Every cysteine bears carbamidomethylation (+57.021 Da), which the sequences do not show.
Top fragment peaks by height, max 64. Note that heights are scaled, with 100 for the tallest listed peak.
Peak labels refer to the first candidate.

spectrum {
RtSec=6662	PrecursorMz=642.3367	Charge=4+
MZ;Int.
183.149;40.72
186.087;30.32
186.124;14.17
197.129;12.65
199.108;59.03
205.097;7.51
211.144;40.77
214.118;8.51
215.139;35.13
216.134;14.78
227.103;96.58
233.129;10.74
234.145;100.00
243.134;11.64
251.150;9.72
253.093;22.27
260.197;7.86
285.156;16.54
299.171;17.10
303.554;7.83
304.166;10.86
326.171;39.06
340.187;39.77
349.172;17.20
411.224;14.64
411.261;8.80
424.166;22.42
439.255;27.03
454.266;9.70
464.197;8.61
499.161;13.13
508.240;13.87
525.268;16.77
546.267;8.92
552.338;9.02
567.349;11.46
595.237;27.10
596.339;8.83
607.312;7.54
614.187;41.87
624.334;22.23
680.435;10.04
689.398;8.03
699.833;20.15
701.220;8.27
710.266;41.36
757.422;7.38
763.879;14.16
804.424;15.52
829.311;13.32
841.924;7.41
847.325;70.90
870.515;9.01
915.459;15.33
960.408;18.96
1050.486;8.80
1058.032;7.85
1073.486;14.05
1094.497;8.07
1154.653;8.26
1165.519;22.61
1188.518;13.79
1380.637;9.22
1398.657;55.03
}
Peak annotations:
m/z 234.145: y2+ +SK
m/z 349.172: y3+ +D
m/z 464.197: y4+ +D
m/z 595.237: y5+ +M
m/z 710.266: y6+ +D
m/z 847.325: y7+ +H
m/z 424.166: y7++
m/z 960.408: y8+ +I
m/z 1073.486: y9+ +L
m/z 1188.518: y10+ +D
m/z 1398.657: y12+ +PL
m/z 699.833: y12++
m/z 763.879: y13++ +K
m/z 841.924: y15++ +GV
m/z 915.459: y16++ +F
m/z 211.144: b2+ +LP
m/z 340.187: b3+ +E
m/z 216.134: y2-H2O+
m/z 829.311: y7-H2O+
m/z 1380.637: y12-H2O+
m/z 183.149: a2+
m/z 186.087: int. AN
m/z 186.124: int. NV-CO
m/z 199.108: int. PE-CO
m/z 205.097: int. FG
m/z 214.118: int. NV
m/z 215.139: int. EI-CO
m/z 227.103: int. PE
m/z 243.134: int. EI
m/z 251.150: int. IH
m/z 253.093: int. HD
m/z 285.156: int. ANV
m/z 299.171: int. IAN
m/z 304.166: int. VFG
m/z 326.171: int. PLD
m/z 411.224: int. PEIA
m/z 439.255: int. PLDL
m/z 454.266: int. KPLD
m/z 499.161: int. HDMD
m/z 525.268: int. PEIAN
m/z 552.338: int. PLDLI
m/z 624.334: int. PEIANV
m/z 689.398: int. PLDLIH
Peptide candidates:
* LPEIANVFGVKPLDLIHDMDDSK [99%]
Theoretical neutral mass: 2565.3149 Da
Explained intensity: 82%
Backbone bonds with an ion: 15 of 22
Neutral mass: 2565.318 Da

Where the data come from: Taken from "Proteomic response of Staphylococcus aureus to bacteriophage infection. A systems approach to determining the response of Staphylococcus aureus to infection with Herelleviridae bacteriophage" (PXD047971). Species: Staphylococcus aureus. Sample details: strain: SA191REV (sequence type 239); material: cells; medium: LB. Cleaved with trypsin. Measurements were performed with Q Exactive HF as the instrument.